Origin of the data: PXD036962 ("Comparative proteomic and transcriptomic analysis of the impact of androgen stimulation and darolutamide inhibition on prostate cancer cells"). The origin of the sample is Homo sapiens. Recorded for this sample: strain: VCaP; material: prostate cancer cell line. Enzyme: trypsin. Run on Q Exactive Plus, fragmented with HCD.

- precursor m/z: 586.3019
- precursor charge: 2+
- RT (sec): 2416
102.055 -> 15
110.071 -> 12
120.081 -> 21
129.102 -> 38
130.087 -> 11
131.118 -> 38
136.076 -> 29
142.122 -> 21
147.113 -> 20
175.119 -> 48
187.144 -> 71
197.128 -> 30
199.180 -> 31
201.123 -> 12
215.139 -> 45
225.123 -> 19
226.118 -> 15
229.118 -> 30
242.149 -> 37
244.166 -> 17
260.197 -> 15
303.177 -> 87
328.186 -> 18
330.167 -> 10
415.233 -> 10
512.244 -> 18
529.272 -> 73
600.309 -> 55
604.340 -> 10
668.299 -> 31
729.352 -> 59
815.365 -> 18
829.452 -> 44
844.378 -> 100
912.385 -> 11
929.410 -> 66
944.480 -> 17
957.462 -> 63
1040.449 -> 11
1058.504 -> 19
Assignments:
| m/z | ion |
|---|---|
| 175.119 | y1 |
| 529.272 | y4 |
| 600.309 | y5 |
| 729.352 | y6 |
| 844.378 | y7 |
| 957.462 | y8 |
| 1058.504 | y9 |
| 215.139 | b2 |
| 512.244 | y4-NH3 |
| 197.128 | b2-H2O |
| 187.144 | a2 |
| 201.123 | internal ID-CO |
| 226.118 | internal PQ |
| 229.118 | internal ID |
| 330.167 | internal TID |
| 102.055 | Imm-E |
Peptide matches:
1. LTIDEAPQER: 0.99
Modified residues: none; Chemical formula: C49H82N14O19; Calculated mass: 1170.5881 Da; Bond coverage: 7 of 9; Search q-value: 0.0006; Protein match: Synaptotagmin-like protein 1 (SYTL1, Q8IYJ3); Organism: Homo sapiens; Precursor neutral mass: 1170.589 Da; Residues whose order the peaks leave open: P7-E9